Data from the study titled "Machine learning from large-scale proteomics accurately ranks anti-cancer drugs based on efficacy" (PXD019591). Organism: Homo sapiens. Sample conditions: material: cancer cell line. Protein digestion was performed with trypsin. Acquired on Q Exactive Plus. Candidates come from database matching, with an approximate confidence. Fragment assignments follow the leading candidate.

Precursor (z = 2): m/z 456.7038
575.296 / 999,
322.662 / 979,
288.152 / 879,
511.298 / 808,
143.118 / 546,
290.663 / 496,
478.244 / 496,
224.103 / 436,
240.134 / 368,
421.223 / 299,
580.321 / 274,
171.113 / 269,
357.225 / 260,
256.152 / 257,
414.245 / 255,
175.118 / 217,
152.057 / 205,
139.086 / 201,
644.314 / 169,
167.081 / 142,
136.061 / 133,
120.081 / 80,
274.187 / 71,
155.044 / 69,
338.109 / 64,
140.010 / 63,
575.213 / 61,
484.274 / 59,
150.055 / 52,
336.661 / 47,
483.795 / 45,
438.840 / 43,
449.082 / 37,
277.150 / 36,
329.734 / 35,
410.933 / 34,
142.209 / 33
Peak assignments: 175.118 = y1 +R, 274.187 = y2 +V, 421.223 = y3 +M(ox), 478.244 = y4 +G, 575.296 = y5 +P, 288.152 = y5 2+, 171.113 = b2 +GL, 338.109 = b3 +S(ph), 357.225 = y3-CH4SO, 414.245 = y4-CH4SO, 511.298 = y5-CH4SO, 256.152 = y5-CH4SO 2+, 644.314 = y6-H3PO4, 322.662 = y6-H3PO4 2+, 240.134 = b3-H3PO4, 143.118 = a2
Leading candidate: GLS(ph)PGM(ox)VR
Probability correct: 99%
Theoretical neutral mass: 911.3936 Da; Error: -0.6 ppm; Cleavages seen: 6 of 7; From protein: Filamin-A (FLNA, P21333); Location: 1457-1464; Organism: Homo sapiens; Peptide ends: one end was not made by the enzyme